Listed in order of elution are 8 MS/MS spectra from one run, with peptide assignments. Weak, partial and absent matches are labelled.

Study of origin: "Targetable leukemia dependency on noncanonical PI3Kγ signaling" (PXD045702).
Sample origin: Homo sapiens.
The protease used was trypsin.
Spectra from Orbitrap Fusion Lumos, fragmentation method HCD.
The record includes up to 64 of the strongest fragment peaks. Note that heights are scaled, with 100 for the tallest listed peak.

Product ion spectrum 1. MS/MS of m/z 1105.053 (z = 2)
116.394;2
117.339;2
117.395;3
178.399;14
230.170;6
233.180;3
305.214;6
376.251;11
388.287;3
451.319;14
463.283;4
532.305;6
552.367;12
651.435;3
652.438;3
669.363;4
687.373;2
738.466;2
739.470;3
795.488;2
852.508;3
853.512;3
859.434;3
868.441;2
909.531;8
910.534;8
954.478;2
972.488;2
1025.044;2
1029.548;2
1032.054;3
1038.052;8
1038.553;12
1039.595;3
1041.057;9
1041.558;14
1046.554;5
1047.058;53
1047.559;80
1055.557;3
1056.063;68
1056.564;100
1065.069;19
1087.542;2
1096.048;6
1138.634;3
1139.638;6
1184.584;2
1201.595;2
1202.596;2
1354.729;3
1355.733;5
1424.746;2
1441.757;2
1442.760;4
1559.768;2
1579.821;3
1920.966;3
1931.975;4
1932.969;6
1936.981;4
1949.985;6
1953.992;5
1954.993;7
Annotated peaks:
y1: 451.319
y2: 552.367
y3: 651.435
y4: 738.466
y5: 795.488
y6: 852.508
y7: 909.531
y9: 1138.634
b1: 376.251
b2: 463.283
b4: 687.373
b3-H2O: 532.305
b4-H2O: 669.363
intact tag: 305.214
y3 M+1: 652.438
y4 M+1: 739.470
y6 M+1: 853.512
y7 M+1: 910.534
y9 M+1: 1139.638
Putative peptide: (tmtpro)-ASSHS(ph)SQTQGGGSVTK(tmtpro) at M+2, probability 45%; alternatively (tmtpro)-ASSHSS(ph)QTQGGGSVTK(tmtpro) at M+2, probability 40%
Protein match: Prelamin-A/C (LMNA, P02545); Species: Homo sapiens

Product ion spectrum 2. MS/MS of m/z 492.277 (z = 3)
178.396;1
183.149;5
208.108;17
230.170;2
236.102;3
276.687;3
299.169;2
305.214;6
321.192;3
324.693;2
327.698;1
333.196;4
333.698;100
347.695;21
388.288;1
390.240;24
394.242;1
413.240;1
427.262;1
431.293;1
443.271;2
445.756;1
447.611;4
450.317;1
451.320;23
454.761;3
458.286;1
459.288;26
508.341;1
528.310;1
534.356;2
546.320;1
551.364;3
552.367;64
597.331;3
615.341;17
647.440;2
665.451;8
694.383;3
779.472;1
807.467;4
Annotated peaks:
y1: 451.320
y2: 552.367
y2++: 276.687
y3: 665.451
b2: 459.288
b3: 546.320
y2-H2O: 534.356
y3-H2O: 647.440
b3-H2O: 528.310
b4-H3PO4: 615.341
a2: 431.293
intact tag: 305.214
Putative peptide: (tmtpro)-PGSS(ph)PITK(tmtpro), probability 98%
Mods: a TMTpro tag on the N-terminus, phosphorylation on S4 and a TMTpro tag on K8; Monoisotopic mass: 1473.8089 Da; Intensity explained: 41%; Backbone bonds with an ion: 5 of 7; Protein match: Mediator of RNA polymerase II transcription subunit 1 (MED1, Q15648); Species: Homo sapiens

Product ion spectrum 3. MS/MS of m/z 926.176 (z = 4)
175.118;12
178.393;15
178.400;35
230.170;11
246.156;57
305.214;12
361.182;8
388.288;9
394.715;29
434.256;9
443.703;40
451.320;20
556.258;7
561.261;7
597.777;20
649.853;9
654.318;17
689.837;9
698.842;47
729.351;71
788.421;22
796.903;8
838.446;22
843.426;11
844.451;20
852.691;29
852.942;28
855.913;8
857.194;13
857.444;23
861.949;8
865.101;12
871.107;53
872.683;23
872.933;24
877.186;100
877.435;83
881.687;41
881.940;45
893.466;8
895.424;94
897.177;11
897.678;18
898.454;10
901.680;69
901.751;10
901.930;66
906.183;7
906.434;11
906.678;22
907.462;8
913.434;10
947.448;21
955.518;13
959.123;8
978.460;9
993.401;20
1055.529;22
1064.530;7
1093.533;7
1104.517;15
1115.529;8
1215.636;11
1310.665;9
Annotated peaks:
y1: 175.118
y2: 246.156
y3: 361.182
y5: 561.261
y7: 729.351
y9: 993.401
b1: 434.256
b4++: 443.703
b6++: 556.258
b9++: 698.842
b11++: 796.903
b14++: 947.448
b17+++: 843.426
y9-H3PO4: 895.424
y13-H3PO4++: 855.913
y14-H3PO4++: 913.434
y18-H3PO4++: 1104.517
b4-H3PO4: 788.421
b4-H3PO4++: 394.715
b7-H2O++: 597.777
b8-H2O++: 654.318
b9-H3PO4++: 649.853
b9-H2O++: 689.837
b14-H3PO4++: 898.454
precursor-H3PO4++++: 901.680
intact tag: 305.214
precursor-H3PO4++++ M+1: 901.930
Putative peptide: (tmtpro)-EERS(ph)PQTLAPVGEDAMK(tmtpro)T(ph)PS(ph)PAAEDAR, probability 90%
Mods: a TMTpro tag on the N-terminus, phosphorylation on S4, a TMTpro tag on K17, phosphorylation on T18 and phosphorylation on S20; Monoisotopic mass: 3700.6743 Da; Intensity explained: 47%; Backbone bonds with an ion: 13 of 26; Protein match: Symplekin (SYMPK, Q92797); Species: Homo sapiens

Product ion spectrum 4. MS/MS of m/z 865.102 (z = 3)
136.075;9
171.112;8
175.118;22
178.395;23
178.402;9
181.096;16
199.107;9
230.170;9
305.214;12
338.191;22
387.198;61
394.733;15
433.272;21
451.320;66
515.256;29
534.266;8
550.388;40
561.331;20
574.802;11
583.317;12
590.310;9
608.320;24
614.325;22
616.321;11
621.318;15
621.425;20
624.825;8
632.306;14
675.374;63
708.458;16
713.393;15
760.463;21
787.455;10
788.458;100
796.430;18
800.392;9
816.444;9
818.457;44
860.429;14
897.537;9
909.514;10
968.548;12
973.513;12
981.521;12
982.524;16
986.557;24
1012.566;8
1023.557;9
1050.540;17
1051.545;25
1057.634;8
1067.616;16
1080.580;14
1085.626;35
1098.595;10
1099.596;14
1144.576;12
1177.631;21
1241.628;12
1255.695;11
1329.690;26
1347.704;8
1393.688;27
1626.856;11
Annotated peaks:
y1: 451.320
y2: 550.388
y3: 621.425
y4: 708.458
y8: 1098.595
b3: 608.320
b5: 818.457
b6: 981.521
y8-H2O: 1080.580
y9-H2O++: 614.325
y10-NH3: 1329.690
b3-H2O: 590.310
b7-H3PO4: 1050.540
Imm-Y: 136.075
intact tag: 305.214
b6 M+1: 982.524
b7-H3PO4 M+1: 1051.545
y8 M+1: 1099.596
Putative peptide: (tmtpro)-ESSPLYS(ph)PTFSDSTSAVK(tmtpro) at M+2, probability 90%
Mods: a TMTpro tag on the N-terminus, phosphorylation on S7 and a TMTpro tag on K18; Monoisotopic mass: 2590.2701 Da; Intensity explained: 32%; Backbone bonds with an ion: 8 of 17; Protein match: Microtubule-associated protein 1B (MAP1B, P46821); Species: Homo sapiens

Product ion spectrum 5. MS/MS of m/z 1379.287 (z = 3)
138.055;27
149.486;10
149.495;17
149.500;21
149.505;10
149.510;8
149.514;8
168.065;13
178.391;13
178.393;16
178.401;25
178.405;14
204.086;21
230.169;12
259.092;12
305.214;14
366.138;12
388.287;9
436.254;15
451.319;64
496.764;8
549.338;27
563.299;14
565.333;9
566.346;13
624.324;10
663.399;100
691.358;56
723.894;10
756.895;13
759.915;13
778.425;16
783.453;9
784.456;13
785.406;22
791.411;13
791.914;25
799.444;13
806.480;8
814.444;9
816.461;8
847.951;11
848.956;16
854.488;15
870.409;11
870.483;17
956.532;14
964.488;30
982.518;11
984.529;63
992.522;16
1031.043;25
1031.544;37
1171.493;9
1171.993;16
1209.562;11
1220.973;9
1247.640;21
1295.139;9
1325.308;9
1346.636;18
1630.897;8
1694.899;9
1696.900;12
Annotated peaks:
y1: 451.319
y2: 566.346
y3: 663.399
y4: 778.425
y6: 964.488
b1: 436.254
b2: 549.338
b4: 783.453
b5: 854.488
b12++: 791.411
b13: 1694.899
b13++: 847.951
y19-H3PO4++: 1171.493
b13-CH4SO: 1630.897
intact tag: 305.214
b4 M+1: 784.456
b12++ M+1: 791.914
y19-H3PO4++ M+1: 1171.993
Putative peptide: (tmtpro)-MLPHAPGVQM(ox)QAIPEDAVHEDS(ph)GDEDGEDPDK(tmtpro) at M+2, probability 85%
Mods: a TMTpro tag on the N-terminus, oxidation on M10, phosphorylation on S22 and a TMTpro tag on K32; Monoisotopic mass: 4132.8528 Da; Intensity explained: 36%; Backbone bonds with an ion: 11 of 31; Protein match: Histone deacetylase 2 (HDAC2, Q92769); Species: Homo sapiens

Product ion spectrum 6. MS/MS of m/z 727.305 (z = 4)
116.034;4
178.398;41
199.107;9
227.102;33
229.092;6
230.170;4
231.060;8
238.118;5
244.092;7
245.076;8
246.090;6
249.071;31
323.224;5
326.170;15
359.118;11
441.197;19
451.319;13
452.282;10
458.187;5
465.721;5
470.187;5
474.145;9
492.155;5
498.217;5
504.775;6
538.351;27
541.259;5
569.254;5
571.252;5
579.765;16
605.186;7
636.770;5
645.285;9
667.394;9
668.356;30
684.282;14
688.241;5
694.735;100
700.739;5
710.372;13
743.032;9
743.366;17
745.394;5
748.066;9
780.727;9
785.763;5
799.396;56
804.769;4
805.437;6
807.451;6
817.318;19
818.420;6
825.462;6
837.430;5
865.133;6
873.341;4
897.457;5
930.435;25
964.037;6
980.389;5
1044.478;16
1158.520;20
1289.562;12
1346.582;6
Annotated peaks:
y2: 249.071
y5: 492.155
y8: 817.318
b1: 452.282
b3: 668.356
b4: 799.396
b5: 930.435
b6: 1044.478
b7: 1158.520
b8: 1289.562
b9: 1346.582
y1-H2O: 116.034
y2-H2O: 231.060
y4-H2O: 359.118
y5-H2O: 474.145
DGA internal: 244.092
MGG internal: 246.090
DLP internal: 326.170
PEVD internal: 441.197
PEVDG internal: 498.217
PEVDGA internal: 569.254
Putative peptide: (tmtpro)-FSEMMNNMGGDEDVDLPEVDGADD, probability 90%
Mods: a TMTpro tag on the N-terminus; Monoisotopic mass: 2905.1901 Da; Intensity explained: 40%; Backbone bonds with an ion: 11 of 23; Protein match: Prostaglandin E synthase 3 (PTGES3, Q15185); Species: Homo sapiens

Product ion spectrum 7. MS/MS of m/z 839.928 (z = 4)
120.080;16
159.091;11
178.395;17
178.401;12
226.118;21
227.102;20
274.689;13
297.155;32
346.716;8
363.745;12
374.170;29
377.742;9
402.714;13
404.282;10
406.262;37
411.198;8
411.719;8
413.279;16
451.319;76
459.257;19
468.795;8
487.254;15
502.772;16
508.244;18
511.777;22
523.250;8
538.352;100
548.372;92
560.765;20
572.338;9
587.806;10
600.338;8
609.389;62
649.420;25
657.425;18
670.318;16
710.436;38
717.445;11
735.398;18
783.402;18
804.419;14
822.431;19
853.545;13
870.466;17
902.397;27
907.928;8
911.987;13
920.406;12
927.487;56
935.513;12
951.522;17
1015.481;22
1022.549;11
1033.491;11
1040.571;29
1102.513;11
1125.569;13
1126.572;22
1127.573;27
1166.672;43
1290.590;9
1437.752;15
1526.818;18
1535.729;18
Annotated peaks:
y1: 451.319
y2: 548.372
y2++: 274.689
y3: 649.420
b1: 404.282
b6: 951.522
b4-H3PO4: 657.425
b6-H3PO4: 853.545
Imm-F: 120.080
Putative peptide: (tmtpro)-VALS(ph)PVTEN(deam)STSLSFLDSC(cam)NSLTPK(tmtpro), probability 35%; alternatively (tmtpro)-VALS(ph)PVTENSTSLSFLDSC(cam)N(deam)SLTPK(tmtpro), probability 30%; alternatively (tmtpro)-VALS(ph)PVTENSTSLSFLDSC(cam)NSLTPK(tmtpro) at M+1, probability 25%
Protein match: Myb-related protein B (MYBL2, P10244); Species: Homo sapiens

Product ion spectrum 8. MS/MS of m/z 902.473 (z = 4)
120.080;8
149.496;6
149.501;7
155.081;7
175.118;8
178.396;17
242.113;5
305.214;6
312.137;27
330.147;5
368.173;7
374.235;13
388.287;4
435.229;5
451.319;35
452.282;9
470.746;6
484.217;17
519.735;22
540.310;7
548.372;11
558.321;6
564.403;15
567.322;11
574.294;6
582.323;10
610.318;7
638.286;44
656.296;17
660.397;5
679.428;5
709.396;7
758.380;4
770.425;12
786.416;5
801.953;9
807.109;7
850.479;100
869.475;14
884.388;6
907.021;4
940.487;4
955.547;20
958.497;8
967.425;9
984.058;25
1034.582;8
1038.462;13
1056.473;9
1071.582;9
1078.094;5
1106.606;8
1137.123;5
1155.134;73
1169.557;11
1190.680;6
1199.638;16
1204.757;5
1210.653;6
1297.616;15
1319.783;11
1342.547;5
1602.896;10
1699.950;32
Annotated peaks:
y1: 175.118
y7: 1204.757
y8: 1319.783
y8++: 660.397
y11: 1602.896
y11++: 801.953
y12: 1699.950
y12++: 850.479
y12+++: 567.322
y13++: 907.021
y14++: 955.547
y15++: 984.058
y16++: 1034.582
y17++: 1078.094
y18++: 1106.606
y19++: 1155.134
y19+++: 770.425
b3: 656.296
b5: 884.388
b7: 1056.473
b8: 1169.557
b9: 1297.616
y9-NH3++: 709.396
y20-NH3++: 1210.653
b3-H3PO4: 558.321
b3-H2O: 638.286
b5-H3PO4: 786.416
b6-H2O: 967.425
b7-H3PO4: 958.497
b7-H2O: 1038.462
b8-H3PO4: 1071.582
b9-H3PO4: 1199.638
PG internal: 155.081
PGS internal: 242.113
PMT-H2O internal: 312.137
PMT internal: 330.147
intact tag: 305.214
Putative peptide: (tmtpro)-S(ph)PSPMTALQPGSTGPLPPADDK(tmtpro)LEELIR at M+1, probability 98%
Mods: a TMTpro tag on the N-terminus, phosphorylation on S1 and a TMTpro tag on K22; Monoisotopic mass: 3604.8709 Da; Intensity explained: 69%; Backbone bonds with an ion: 16 of 27; Protein match: Methylcytosine dioxygenase TET3 (TET3, O43151); Species: Homo sapiens